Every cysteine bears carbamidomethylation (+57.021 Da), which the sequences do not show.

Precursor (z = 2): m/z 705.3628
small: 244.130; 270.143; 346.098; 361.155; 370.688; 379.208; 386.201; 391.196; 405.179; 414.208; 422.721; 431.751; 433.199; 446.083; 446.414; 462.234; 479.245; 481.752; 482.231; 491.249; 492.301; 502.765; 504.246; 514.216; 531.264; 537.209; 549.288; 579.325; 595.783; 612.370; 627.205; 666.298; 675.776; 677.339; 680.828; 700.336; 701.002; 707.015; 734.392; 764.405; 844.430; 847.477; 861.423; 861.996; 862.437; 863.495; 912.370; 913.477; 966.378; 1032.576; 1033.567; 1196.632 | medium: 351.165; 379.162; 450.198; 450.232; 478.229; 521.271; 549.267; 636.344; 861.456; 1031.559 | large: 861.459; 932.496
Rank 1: SGAYVAPQGSIGFR (confidence 99%)
Mods: none
Cleavages seen: 7 of 13
From protein: nitrate reductase (quinone) (narG, Q577B4)
Protein's organism: Brucella abortus
Residues the ladder does not order: S1-Y4, S10-I11, G12-R14
Peak assignments:
- y8, 861.459
- y9, 932.496
- b6, 549.267
- b4, 379.162
- a5, 450.232
- b5, 478.229
- a6, 521.271
- y6, 636.344
- y10, 1031.559
- a4, 351.165
- internal-GAYV, 391.196
- y7, 764.405
- y8-17, 844.430
- internal-QGSI, 386.201
- b4-18, 361.155
- y5, 579.325
- y3, 379.208
- y8-17^2, 422.721

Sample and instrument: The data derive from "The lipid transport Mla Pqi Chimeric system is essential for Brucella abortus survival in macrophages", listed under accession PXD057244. Source organism: Brucella abortus. Recorded for this sample: material: cell lysate; extract: Strep-tag affinity pull-down of MpcA (MagStrep XT beads). Enzyme: trypsin. Instrument = timsTOF Pro.